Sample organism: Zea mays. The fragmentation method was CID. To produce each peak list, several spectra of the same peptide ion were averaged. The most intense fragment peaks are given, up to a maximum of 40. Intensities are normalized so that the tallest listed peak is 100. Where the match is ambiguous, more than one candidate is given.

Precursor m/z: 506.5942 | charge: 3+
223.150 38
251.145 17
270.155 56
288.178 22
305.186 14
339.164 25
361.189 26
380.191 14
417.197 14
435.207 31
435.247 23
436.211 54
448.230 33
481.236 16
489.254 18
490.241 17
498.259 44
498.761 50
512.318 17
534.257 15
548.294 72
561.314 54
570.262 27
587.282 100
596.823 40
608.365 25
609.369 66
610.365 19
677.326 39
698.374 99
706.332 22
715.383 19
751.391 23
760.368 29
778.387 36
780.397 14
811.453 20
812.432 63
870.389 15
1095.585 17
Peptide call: GMHPPVSPKPEWR
Estimated probability: 99%
Formula: C69H104N20O17S
Matched intensity: 30%
Protein: Phosphoenolpyruvate carboxylase 1 (PEP1, P04711)
Residues the ladder does not order: G1-H3, P5-S7, W12-R13
Ion assignments:
361.189,y2
490.241,y3
587.282,y4
715.383,y5
812.432,y6
1095.585,y9
548.294,y9^2+
596.823,y10^2+
706.332,b7
570.262,y4-NH3